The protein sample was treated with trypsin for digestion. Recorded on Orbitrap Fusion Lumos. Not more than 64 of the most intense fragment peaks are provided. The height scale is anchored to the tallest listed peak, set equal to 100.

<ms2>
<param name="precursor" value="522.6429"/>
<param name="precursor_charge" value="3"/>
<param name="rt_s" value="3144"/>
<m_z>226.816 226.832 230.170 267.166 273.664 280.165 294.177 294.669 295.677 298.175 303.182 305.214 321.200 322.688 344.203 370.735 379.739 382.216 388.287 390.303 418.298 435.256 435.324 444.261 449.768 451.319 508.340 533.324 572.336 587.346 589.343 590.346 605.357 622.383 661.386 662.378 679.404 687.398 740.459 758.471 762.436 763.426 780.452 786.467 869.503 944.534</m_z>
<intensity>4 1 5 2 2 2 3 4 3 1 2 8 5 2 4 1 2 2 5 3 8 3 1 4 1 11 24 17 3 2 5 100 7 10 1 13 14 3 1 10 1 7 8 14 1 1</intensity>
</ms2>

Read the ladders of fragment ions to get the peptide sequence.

For precursor m/z 522.6429 and charge 3+: neutral mass 1564.907 Da.

From a start of water plus a proton (19.018), the y ions read from the C-terminal end:
y1 451.319: +432.301 = K(+304.21)
y2 508.340: +57.021 = G
y3 622.383: +114.043 = N
y4 679.404: +57.021 = G
y5 780.452: +101.048 = T
Step from the final y ion to the whole peptide (MH+): 785.46 = a gap, left open

b series, N-terminal end first, starting from the mass of a proton (1.007):
b1 418.298: +417.291 = L/I with the terminal +304.21
b2 533.324: +115.026 = D
b3 590.346: +57.022 = G
b4 687.398: +97.052 = P
b5 786.467: +99.069 = V
b7 944.534: +158.067 = perhaps A + S, or G + T (order unknown)
Remaining mass between the last b ion and MH+ - H2O: 603.37 = a gap, left open

[TMTpro]-LDGPVTGNGK[TMTpro] is the matched peptide, and its calculated mass is 1564.907 Da. These steps cannot tell L from I.

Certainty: 0.99
Assigned peaks: 451.319 = y1, 508.340 = y2, 622.383 = y3, 679.404 = y4, 780.452 = y5, 418.298 = b1, 533.324 = b2, 590.346 = b3, 687.398 = b4, 786.467 = b5, 944.534 = b7, 605.357 = y3-NH3, 303.182 = y3-NH3 2+, 662.378 = y4-NH3, 762.436 = y5-H2O, 763.426 = y5-NH3, 382.216 = y5-NH3 2+, 572.336 = b3-H2O, 869.503 = b6-H2O, 390.303 = a1, 758.471 = a5, 280.165 = PVT-H2O internal, 298.175 = PVT internal, 305.214 = whole tag